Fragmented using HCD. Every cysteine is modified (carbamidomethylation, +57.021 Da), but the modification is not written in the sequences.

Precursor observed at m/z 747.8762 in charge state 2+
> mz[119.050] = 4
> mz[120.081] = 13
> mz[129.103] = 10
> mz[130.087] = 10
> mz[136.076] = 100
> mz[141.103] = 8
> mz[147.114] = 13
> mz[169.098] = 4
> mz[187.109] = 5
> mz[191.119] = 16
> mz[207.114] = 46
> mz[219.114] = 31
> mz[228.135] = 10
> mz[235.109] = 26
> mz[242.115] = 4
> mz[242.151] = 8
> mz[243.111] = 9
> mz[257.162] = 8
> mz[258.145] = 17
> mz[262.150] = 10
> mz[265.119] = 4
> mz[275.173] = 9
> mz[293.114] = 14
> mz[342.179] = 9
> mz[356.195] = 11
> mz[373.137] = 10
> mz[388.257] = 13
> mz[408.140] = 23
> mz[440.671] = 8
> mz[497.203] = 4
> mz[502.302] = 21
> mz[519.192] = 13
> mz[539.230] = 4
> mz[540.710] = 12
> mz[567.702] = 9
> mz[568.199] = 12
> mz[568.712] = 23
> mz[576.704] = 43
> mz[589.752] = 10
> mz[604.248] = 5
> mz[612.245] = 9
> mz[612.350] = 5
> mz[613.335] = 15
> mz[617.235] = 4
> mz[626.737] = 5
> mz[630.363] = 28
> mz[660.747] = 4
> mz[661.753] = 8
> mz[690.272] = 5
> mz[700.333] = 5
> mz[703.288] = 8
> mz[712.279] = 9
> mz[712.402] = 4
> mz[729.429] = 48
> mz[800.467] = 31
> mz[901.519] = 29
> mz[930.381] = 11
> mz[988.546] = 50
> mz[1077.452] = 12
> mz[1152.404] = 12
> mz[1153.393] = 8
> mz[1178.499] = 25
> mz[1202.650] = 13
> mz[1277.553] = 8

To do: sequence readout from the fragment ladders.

Precursor neutral mass is 1493.738 Da (m/z 747.8762, charge state 2+).

y ladder (C-terminus first), start = water + proton (19.018):
y1 147.114: +128.096 = K
y2 275.173: +128.059 = Q
y3 388.257: +113.084 = L/I
y4 502.302: +114.045 = N
y5 630.363: +128.061 = Q
y6 729.429: +99.066 = V
y7 800.467: +71.038 = A
y8 901.519: +101.052 = T
y9 988.546: +87.027 = S
y11 1202.650: +214.104 = a gap that could be D + V
Spacing between the final y ion and MH+: 292.10 = a gap that could be E + Y

Reading the b ions from the N-terminus, with a proton (1.007) as the start:
b2 293.114: +292.107 = a gap that could be E + Y
b3 408.140: +115.026 = D

b 408.140 plus y 988.546 differs from the neutral mass plus two protons by 99.07 = V

Combined: [gap 292.107]DVSTAVQNLQK. These steps give only the mass of each gap. Each L may be isoleucine.

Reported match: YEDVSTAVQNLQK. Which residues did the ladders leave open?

Gap 292.107 -> YE (292.106)
Total: 1493.736 Da calculated, 1493.738 Da from the precursor.

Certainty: very strong
Explained peaks: 136.076: immonium Y; 988.546: y9; 729.429: y6; 800.467: y7; 901.519: y8; 630.363: y5; 408.140: b3; 502.302: y4; 258.145: y2-NH3; 613.335: y5-NH3; 293.114: b2; 388.257: y3; 147.114: y1; 1202.650: y11; 356.195: int(QNL); 228.135: int(VQ); 129.103: y1-H2O; 130.087: y1-NH3; 275.173: y2; 342.179: int(VQN); 243.111: int(QN); 257.162: y2-H2O; 242.151: int(LQ); 187.109: int(VS); 712.402: y6-NH3; 169.098: int(VS-H2O); 265.119: a2